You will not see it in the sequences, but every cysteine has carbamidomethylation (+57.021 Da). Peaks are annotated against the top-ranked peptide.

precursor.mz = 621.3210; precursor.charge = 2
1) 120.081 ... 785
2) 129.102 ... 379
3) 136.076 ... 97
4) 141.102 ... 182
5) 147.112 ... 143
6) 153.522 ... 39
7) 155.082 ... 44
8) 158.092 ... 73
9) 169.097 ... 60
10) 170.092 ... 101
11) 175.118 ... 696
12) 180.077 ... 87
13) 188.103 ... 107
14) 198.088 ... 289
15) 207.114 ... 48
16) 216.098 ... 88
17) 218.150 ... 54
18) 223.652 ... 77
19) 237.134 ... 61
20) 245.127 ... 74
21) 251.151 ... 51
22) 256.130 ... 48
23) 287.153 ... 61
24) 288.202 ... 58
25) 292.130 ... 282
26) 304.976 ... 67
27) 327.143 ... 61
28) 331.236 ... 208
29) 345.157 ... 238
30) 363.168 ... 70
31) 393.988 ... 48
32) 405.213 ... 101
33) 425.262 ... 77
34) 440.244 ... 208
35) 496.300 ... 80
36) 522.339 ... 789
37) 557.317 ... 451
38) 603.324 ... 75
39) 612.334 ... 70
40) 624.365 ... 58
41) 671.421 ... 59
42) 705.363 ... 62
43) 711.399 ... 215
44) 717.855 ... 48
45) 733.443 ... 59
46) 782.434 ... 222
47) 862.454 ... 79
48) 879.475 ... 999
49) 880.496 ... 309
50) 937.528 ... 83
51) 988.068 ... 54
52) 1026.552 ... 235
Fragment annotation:
- 175.118: y1
- 288.202: y2
- 425.262: y3
- 496.300: y4
- 624.365: y5
- 711.399: y6
- 782.434: y7
- 879.475: y8
- 440.244: y8²⁺
- 1026.552: y9
- 216.098: b2
- 363.168: b3
- 158.092: y1-NH3
- 862.454: y8-NH3
- 198.088: b2-H2O
- 345.157: b3-H2O
- 188.103: a2
- 141.102: int. PA-CO
- 169.097: int. PA
- 245.127: int. FP
- 251.151: int. HL
- 256.130: int. PAS
- 120.081: imm. F
Putative peptide: QSFPASQAHLR
Estimated confidence: firm, 99%
Mods: none
Chemical formula: C54H84N18O16
Matched intensity: 55%
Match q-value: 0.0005
Protein's organism: Bos taurus
Termini: one end was not made by the enzyme
Order taken from the database: Q1-S2

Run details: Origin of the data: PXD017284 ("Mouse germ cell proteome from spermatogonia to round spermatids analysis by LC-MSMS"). Species of origin: Mus musculus. Sample conditions: material: male germ cells; fraction: fraction 5. enzyme=trypsin. The mass spectrometer used was Q Exactive HF, with HCD as the fragmentation method.